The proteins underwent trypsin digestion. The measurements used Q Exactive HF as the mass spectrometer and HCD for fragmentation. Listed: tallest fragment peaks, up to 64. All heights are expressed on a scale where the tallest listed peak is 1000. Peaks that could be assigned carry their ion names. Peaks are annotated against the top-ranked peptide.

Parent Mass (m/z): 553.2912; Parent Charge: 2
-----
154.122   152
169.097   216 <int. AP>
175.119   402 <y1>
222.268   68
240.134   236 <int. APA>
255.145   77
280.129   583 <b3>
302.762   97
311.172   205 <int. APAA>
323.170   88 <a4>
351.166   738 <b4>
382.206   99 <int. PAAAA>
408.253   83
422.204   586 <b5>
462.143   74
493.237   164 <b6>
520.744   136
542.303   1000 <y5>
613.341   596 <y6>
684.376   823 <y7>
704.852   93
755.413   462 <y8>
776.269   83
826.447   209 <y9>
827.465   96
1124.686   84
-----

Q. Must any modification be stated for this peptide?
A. Yes. Present: cyclisation to pyroglutamate on the N-terminus.

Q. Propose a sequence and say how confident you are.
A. [Gln->pyro-Glu]-QAPAAAAPAAQR
Probability correct: 0.99

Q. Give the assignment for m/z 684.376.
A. m/z 684.376 is assigned as y7, that is, the last 7 residues (AAPAAQR), charge 1+.

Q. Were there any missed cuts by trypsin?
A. None present.

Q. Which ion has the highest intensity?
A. What appears at m/z 542.303 is y5, namely the last 5 residues (PAAQR), charge 1+.

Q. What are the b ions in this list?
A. b3, b4, b5 and b6.